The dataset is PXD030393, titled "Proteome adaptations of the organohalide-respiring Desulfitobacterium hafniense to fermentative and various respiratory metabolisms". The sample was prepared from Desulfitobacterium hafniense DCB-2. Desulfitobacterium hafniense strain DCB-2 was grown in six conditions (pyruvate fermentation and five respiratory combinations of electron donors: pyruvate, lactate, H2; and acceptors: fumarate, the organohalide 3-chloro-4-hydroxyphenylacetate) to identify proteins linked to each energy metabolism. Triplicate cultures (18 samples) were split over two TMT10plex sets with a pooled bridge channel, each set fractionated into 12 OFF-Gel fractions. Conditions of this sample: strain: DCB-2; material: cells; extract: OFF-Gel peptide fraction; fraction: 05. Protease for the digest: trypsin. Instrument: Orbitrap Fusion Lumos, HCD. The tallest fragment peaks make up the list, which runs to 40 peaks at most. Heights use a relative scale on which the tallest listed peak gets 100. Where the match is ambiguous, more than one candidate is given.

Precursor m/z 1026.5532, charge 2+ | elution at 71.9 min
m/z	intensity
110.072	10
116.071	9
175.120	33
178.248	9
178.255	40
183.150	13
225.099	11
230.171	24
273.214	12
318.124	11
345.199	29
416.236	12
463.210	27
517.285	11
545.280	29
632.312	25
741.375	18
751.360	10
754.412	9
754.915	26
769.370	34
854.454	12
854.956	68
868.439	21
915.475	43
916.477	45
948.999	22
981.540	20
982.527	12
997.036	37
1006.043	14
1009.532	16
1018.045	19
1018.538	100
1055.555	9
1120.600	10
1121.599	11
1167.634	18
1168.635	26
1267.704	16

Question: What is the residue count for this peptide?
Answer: 15 residues long.

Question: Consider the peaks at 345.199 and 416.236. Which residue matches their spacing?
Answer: The peaks are 71.037 apart, matching alanine (A) with residue mass 71.037.

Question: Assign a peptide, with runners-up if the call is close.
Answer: [TMT6plex]-DAESHVLRPILEQC[Carbamidomethyl]R (confidence 99%)

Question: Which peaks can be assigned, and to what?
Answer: 110.072 = immonium H, 175.120 = y1+, 225.099 = internal-SH, 230.171 = whole tag, 318.124 = y2-NH3+, 345.199 = b1+, 416.236 = b2+, 463.210 = y3+, 517.285 = a3+, 545.280 = b3+, 632.312 = b4+, 741.375 = a5+, 751.360 = b5-H2O+, 754.412 = y12++, 769.370 = b5+, 854.454 = y14++, 868.439 = b6+, 915.475 = y7+, 916.477 = y7+ isotope, 1018.045 = parent-NH3++, 1120.600 = b8-NH3+, 1121.599 = b8-NH3+ isotope, 1167.634 = y9-NH3+, 1168.635 = y9-NH3+ isotope